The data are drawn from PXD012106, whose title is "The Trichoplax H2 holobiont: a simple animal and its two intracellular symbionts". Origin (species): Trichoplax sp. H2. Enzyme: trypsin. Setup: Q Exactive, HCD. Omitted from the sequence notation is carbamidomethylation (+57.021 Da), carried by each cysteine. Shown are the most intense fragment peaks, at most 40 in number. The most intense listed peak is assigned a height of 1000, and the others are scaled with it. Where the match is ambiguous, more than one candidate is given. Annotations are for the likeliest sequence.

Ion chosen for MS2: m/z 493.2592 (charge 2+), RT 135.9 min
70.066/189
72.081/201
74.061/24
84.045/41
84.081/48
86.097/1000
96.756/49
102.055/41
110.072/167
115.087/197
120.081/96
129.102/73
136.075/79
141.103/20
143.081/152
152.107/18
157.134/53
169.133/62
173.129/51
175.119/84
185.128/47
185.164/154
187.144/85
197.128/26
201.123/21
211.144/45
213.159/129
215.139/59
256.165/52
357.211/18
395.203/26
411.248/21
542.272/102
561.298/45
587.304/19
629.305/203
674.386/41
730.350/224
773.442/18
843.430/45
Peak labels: 175.12 y1 | 395.20 y3 | 542.27 y4 | 629.31 y5 | 730.35 y6 | 843.43 y7 | 143.08 b2 | 256.17 b3 | 357.21 b4 | 115.09 a2 | 157.13 int AL-CO | 185.13 int AL | 187.14 int LT-CO | 197.13 int LT-H2O | 215.14 int LT | 74.06 immonium T | 86.10 immonium L/I | 120.08 immonium F | 136.08 immonium Y
Proposed peptides:
1. AALTSFGYR 0.99
Modified residues: none | Molecular formula: C45H68N12O13 | Error: +1.0 ppm | Explained intensity: 64% | Backbone bonds with an ion: 6 of 8 | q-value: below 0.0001 | Precursor neutral mass: 984.504 Da | Order not shown by the fragments: G7-Y8